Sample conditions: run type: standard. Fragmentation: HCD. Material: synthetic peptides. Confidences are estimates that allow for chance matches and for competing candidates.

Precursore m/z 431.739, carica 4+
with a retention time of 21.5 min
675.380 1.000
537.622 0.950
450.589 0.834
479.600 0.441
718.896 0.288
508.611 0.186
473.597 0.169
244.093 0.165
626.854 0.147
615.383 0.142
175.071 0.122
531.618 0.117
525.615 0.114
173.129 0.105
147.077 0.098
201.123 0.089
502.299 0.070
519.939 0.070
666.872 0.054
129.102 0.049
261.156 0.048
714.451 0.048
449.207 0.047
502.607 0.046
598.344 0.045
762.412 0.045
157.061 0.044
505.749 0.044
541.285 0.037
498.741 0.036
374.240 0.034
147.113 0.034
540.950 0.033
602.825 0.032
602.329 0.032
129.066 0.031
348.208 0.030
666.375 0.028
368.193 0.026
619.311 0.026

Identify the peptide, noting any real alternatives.
ISSSPGSKEHVLQINK [very strong, 99%]

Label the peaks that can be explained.
* 129.102 = y1-H2O
* 147.077 = SS-CO internal
* 147.113 = y1
* 157.061 = SS-H2O internal
* 173.129 = a2
* 175.071 = SS internal
* 201.123 = b2
* 261.156 = y2
* 374.240 = y3
* 450.589 = y12^3
* 479.600 = y13^3
* 502.299 = y4
* 505.749 = b10^2
* 508.611 = y14^3
* 537.622 = y15^3
* 598.344 = y10^2
* 602.825 = b12-H2O^2
* 615.383 = y5
* 626.854 = y11^2
* 666.375 = y12-H2O^2
* 666.872 = y12-NH3^2
* 675.380 = y12^2
* 714.451 = y6
* 718.896 = y13^2
* 762.412 = y14^2

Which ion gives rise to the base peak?
The peak at m/z 675.380 comes from y12^2, that is, the last 12 residues (PGSKEHVLQINK), charge 2+.

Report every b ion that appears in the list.
b2 and b10.